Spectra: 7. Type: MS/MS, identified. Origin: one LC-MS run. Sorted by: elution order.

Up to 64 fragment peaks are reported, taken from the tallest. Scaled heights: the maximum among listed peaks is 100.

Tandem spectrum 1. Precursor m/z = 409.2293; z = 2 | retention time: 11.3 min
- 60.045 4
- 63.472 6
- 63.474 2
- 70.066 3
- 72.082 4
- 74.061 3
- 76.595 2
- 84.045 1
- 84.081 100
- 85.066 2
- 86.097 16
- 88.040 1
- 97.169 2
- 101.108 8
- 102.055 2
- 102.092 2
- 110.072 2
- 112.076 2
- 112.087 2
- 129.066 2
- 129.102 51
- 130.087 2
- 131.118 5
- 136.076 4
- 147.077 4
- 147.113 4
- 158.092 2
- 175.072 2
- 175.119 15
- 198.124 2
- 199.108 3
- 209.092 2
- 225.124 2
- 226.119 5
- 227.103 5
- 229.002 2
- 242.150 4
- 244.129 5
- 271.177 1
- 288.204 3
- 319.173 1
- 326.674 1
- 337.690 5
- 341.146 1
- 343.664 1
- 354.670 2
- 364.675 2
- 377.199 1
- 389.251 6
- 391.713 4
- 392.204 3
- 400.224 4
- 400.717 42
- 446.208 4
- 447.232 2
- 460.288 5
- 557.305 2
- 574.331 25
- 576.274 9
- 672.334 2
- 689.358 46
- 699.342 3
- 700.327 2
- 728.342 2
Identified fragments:
* 175.119 = y1
* 288.204 = y2
* 389.251 = y3
* 460.288 = y4
* 574.331 = y5
* 689.358 = y6
* 244.129 = b2
* 158.092 = y1-17
* 271.177 = y2-17
* 557.305 = y5-17
* 672.334 = y6-17
* 226.119 = b2-18
* 227.103 = b2-17
* 341.146 = b3-17
* 101.108 = a1
* 400.224 = precursor-18^2
* 400.717 = precursor-17^2
* 74.061 = immonium T
* 84.081 = immonium K-17
* 86.097 = immonium L/I
* 88.040 = immonium D
* 112.087 = immonium R-17
Rank 1: KDNATLR
Confidence: 99%
Protein's organism: Drosophila melanogaster
Order not shown by the fragments: none

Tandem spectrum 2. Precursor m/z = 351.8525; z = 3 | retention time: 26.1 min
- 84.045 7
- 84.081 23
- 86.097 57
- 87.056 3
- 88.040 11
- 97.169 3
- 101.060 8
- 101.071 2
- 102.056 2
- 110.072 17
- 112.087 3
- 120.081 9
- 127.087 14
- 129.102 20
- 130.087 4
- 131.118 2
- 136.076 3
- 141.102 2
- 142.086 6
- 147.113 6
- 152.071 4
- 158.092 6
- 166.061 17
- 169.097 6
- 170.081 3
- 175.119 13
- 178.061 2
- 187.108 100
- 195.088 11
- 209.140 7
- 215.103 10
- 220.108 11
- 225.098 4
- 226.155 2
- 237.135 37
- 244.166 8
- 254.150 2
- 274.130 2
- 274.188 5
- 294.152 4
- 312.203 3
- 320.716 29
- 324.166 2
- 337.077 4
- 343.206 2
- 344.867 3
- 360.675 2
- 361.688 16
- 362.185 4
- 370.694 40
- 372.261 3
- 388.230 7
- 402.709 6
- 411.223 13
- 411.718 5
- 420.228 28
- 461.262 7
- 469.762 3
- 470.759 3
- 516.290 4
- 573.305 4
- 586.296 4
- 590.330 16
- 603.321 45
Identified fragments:
* 175.119 = y1
* 274.188 = y2
* 388.230 = y3
* 516.290 = y4
* 603.321 = y5
* 370.694 = y6^2
* 420.228 = y7^2
* 469.762 = y8^2
* 215.103 = b2
* 158.092 = y1-17
* 586.296 = y5-17
* 361.688 = y6-18^2
* 411.223 = y7-18^2
* 411.718 = y7-17^2
* 88.040 = a1
* 187.108 = a2
* 209.140 = int. VH-28
* 225.098 = int. HS
* 237.135 = int. VH
* 324.166 = int. VHS
* 84.045 = immonium Q-17
* 87.056 = immonium N
* 101.071 = immonium Q
* 110.072 = immonium H
* 112.087 = immonium R-17
Rank 1: DVVHSQNVR
Confidence: 99%
Protein's organism: Drosophila melanogaster
Order not shown by the fragments: none

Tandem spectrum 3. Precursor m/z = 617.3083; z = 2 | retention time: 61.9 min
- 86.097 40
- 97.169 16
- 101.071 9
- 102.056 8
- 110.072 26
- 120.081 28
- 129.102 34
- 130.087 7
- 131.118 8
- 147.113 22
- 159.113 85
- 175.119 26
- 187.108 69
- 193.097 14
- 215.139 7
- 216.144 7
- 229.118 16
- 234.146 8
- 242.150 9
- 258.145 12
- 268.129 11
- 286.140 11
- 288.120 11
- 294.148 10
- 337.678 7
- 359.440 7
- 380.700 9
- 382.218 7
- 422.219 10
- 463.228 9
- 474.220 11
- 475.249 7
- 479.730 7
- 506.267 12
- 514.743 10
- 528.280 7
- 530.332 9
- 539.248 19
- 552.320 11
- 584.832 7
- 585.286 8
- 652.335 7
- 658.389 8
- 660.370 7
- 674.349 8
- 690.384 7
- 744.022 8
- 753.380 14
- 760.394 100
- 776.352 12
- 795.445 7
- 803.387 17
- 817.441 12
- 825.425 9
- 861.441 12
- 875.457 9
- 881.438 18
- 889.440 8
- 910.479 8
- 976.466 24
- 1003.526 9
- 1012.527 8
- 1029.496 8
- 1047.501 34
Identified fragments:
* 175.119 = y1
* 463.228 = y4
* 760.394 = y7
* 380.700 = y7^2
* 861.441 = y8
* 976.466 = y9
* 1047.501 = y10
* 187.108 = b2
* 258.145 = b3
* 474.220 = b5
* 422.219 = y8-18^2
* 479.730 = y9-18^2
* 1029.496 = y10-18
* 753.380 = b8-18
* 159.113 = a2
* 286.140 = int. VAD
* 288.120 = int. ADT
* 86.097 = immonium L/I
Rank 1: SVADTPSLNSSR
Confidence: 99%
Order not shown by the fragments: S1-V2, P6-L8, N9-S11

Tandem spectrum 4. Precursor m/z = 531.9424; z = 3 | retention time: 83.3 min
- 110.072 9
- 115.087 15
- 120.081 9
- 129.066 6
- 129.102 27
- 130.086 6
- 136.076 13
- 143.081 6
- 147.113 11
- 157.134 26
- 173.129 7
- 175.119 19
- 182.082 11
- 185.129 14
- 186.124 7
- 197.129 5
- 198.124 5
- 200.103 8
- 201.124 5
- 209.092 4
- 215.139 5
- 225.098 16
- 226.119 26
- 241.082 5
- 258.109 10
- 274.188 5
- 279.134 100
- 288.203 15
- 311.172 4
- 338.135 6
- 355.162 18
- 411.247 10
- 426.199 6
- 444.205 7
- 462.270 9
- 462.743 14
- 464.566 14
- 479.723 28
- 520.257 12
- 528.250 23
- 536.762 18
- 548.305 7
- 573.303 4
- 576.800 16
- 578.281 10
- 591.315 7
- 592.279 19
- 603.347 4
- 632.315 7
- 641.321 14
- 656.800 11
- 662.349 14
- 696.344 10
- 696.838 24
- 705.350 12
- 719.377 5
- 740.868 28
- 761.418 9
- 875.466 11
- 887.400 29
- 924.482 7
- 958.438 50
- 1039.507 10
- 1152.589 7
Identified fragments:
* 175.119 = y1
* 274.188 = y2
* 411.247 = y3
* 548.305 = y4
* 662.349 = y5
* 761.418 = y6
* 924.482 = y7
* 462.743 = y7^2
* 1039.507 = y8
* 520.257 = y8^2
* 1152.589 = y9
* 576.800 = y9^2
* 641.321 = y10^2
* 705.350 = y11^2
* 740.868 = y12^2
* 185.129 = b2
* 632.315 = y10-18^2
* 696.344 = y11-18^2
* 696.838 = y11-17^2
* 157.134 = a2
* 110.072 = immonium H
* 136.076 = immonium Y
Rank 1: IAQELDYVNHHVR
Confidence: 99%
Protein's organism: Drosophila melanogaster
Order not shown by the fragments: none

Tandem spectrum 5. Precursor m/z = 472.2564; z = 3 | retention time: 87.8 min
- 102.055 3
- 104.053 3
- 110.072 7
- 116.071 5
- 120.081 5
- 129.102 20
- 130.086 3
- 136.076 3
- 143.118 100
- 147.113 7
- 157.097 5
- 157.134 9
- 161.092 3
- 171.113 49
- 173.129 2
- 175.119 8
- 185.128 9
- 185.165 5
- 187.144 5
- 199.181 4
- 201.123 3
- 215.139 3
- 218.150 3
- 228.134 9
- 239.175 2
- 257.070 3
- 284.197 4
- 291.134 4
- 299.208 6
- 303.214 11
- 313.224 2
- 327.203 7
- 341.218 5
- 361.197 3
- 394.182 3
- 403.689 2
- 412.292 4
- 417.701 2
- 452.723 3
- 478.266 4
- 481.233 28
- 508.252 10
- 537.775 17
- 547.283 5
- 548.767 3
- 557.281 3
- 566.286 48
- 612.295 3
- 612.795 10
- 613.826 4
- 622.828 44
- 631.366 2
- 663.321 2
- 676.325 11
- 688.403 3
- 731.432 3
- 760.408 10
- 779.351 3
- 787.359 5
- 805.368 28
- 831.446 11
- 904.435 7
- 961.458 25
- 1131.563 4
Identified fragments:
* 147.113 = y1
* 303.214 = y2
* 547.283 = y4
* 676.325 = y5
* 805.368 = y6
* 904.435 = y7
* 452.723 = y7^2
* 961.458 = y8
* 481.233 = y8^2
* 537.775 = y9^2
* 1131.563 = y10
* 566.286 = y10^2
* 622.828 = y11^2
* 171.113 = b2
* 284.197 = b3
* 341.218 = b4
* 129.102 = y1-18
* 130.086 = y1-17
* 787.359 = y6-18
* 394.182 = y6-18^2
* 557.281 = y10-18^2
* 613.826 = y11-18^2
* 143.118 = a2
* 313.224 = a4
* 157.097 = int. GV
* 228.134 = int. GIG
* 327.203 = int. GIGV
* 102.055 = immonium E
Rank 1: AVIGIGVEEEDRK
Confidence: 99%
Protein's organism: Drosophila melanogaster
Order not shown by the fragments: A1-V2, E10-D11

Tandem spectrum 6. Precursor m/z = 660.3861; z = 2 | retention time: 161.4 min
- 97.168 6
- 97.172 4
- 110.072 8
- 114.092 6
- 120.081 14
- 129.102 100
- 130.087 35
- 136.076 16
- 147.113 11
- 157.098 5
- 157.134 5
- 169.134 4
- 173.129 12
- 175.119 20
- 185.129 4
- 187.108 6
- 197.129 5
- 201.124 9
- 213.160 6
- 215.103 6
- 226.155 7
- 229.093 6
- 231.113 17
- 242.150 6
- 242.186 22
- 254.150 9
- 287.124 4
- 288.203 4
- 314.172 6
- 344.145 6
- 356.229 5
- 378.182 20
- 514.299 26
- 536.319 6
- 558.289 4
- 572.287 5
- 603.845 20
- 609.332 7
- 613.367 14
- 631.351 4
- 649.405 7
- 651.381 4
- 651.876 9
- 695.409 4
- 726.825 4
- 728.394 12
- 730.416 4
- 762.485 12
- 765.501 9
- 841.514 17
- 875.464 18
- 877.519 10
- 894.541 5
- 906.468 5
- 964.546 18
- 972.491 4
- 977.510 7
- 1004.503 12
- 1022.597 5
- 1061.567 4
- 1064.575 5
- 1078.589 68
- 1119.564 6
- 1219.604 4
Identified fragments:
* 175.119 = y1
* 288.203 = y2
* 536.319 = y4
* 649.405 = y5
* 762.485 = y6
* 877.519 = y7
* 964.546 = y8
* 1078.589 = y9
* 603.845 = y10^2
* 242.186 = b2
* 356.229 = b3
* 558.289 = b5
* 1061.567 = y9-17
* 651.381 = precursor-18^2
* 651.876 = precursor-17^2
* 120.081 = immonium F
Rank 1: LKNSDLLTFLR
Confidence: 99%
Protein's organism: Drosophila melanogaster
Order not shown by the fragments: T8-F9

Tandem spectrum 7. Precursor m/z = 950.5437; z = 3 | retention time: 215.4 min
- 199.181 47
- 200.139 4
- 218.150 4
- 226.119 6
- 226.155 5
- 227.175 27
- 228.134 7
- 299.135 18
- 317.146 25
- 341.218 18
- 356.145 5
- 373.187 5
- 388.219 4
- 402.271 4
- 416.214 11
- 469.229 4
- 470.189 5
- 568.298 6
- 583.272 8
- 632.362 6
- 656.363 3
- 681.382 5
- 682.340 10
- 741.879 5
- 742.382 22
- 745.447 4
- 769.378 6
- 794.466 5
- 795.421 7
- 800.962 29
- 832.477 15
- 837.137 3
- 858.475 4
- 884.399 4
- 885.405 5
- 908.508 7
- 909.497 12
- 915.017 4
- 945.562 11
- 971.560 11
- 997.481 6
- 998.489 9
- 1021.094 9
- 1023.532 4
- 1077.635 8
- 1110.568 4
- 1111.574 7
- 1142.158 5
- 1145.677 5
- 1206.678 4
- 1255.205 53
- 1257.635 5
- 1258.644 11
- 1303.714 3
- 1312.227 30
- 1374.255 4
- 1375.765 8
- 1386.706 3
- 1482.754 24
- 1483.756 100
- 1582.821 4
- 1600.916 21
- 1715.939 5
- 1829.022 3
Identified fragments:
* 218.150 = y2
* 402.271 = y4
* 632.362 = y6
* 745.447 = y7
* 832.477 = y8
* 945.562 = y9
* 1145.677 = y11
* 1375.765 = y13
* 1600.916 = y15
* 800.962 = y15^2
* 1715.939 = y16
* 858.475 = y16^2
* 1829.022 = y17
* 915.017 = y17^2
* 971.560 = y18^2
* 1021.094 = y19^2
* 1077.635 = y20^2
* 1142.158 = y21^2
* 1206.678 = y22^2
* 1255.205 = y23^2
* 837.137 = y23^3
* 1312.227 = y24^2
* 227.175 = b2
* 341.218 = b3
* 908.508 = b8
* 200.139 = y2-18
* 1303.714 = y24-17^2
* 199.181 = a2
* 226.155 = int. PK
* 228.134 = int. IN
* 356.145 = int. PEE
* 469.229 = int. PEEL
* 470.189 = int. NPEE
* 568.298 = int. PEELV
* 656.363 = int. PKTESI
* 681.382 = int. PEELVL
Rank 1: LINPEELVLLDPKTESIISITEAIAK
Confidence: 99%
Protein's organism: Drosophila melanogaster
Order not shown by the fragments: P12-K13, T14-E15, S16-I17, T21-E22, A23-I24, A25-K26

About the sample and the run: Sample from Drosophila melanogaster. Sample details: strain: S2R+; material: cells; genotype: control knockdown (lacZ dsRNA). The proteins underwent trypsin digestion. Fragment spectra were generated by HCD and measured on Q Exactive Plus.